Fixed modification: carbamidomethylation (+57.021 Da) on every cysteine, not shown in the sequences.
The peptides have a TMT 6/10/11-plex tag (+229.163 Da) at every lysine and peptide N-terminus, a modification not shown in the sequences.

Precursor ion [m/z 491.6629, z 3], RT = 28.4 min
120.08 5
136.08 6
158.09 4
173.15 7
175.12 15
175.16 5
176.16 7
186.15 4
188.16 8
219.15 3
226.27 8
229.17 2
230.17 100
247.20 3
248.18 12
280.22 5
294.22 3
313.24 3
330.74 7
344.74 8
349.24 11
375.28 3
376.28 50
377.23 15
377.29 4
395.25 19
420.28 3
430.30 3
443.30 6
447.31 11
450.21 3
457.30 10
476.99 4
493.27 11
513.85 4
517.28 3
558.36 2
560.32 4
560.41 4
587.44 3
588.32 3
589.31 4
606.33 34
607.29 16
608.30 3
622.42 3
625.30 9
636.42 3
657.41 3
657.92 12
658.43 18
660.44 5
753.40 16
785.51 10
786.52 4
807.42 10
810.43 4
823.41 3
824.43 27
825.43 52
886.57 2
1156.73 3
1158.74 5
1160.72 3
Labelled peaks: cleaved tag 230.17, b1++ 294.22, b2++ 344.74, y1 376.28, y2 447.31, b4++ 457.30, b5++ 513.85, y3 560.41, b1 587.44, y5 785.51, y6 886.57
Interpretation: KTPQLAK [0.99]
Elemental formula: C59[13C]12H124N13[15N]3O16 | Calculated mass: 1471.9695 Da | Error: -1.8 ppm | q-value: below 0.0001 | From protein: HAUS augmin-like complex subunit 8 (HAUS8, Q9BT25) | Neutral mass: 1471.967 Da

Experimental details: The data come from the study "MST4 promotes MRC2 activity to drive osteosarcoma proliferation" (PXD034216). The analysed material came from Homo sapiens. Conditions of this sample: strain: SaOS-2; material: osteosarcoma cells; tmt mix: MST4 overexpression and empty vector control, three replicates each. Enzyme: trypsin. Acquisition details: instrument Orbitrap Fusion, fragmentation HCD.